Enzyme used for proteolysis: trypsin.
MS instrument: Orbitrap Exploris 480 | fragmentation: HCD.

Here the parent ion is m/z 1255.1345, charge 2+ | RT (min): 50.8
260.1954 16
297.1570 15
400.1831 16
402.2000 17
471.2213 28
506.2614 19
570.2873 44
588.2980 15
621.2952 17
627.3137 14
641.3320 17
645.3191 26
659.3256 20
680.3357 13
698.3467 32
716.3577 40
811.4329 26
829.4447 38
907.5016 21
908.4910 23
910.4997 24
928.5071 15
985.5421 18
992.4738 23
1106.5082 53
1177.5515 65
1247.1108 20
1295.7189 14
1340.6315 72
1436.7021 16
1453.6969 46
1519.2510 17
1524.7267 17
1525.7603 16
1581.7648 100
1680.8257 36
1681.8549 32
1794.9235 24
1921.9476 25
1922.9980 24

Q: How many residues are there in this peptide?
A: Residues: 26.

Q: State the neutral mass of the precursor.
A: By the relation M = (m/z − 1.00728) × 2, M is 2508.254 Da.

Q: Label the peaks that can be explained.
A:
260.1954 → y2
297.1570 → b4-H2O
402.2000 → b5
471.2213 → b6-H2O
506.2614 → y4
570.2873 → b7-H2O
588.2980 → b7
621.2952 → y5
627.3137 → b8-H2O
645.3191 → b8
698.3467 → b9-H2O
716.3577 → b9
811.4329 → b10-H2O
829.4447 → b10
910.4997 → b11-H2O
928.5071 → b11
985.5421 → b12
992.4738 → y9
1106.5082 → y10
1177.5515 → y11
1340.6315 → y12
1453.6969 → y13
1524.7267 → y14
1581.7648 → y15
1680.8257 → y16
1921.9476 → y19

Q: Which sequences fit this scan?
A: {"AVSGSSVGALVGALYANGNSIDDMLK": 0.99}

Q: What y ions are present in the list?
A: y2, y4, y5, y9, y10, y11, y12, y13, y14, y15, y16 and y19.

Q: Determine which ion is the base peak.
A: The annotation at m/z 1581.7648 is y15, which stands for the last 15 residues (GALYANGNSIDDMLK), charge 1+.

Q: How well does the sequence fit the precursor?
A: Theoretical m/z 1255.1338; mass error +0.6 ppm.

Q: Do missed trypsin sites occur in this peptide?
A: Count: 0.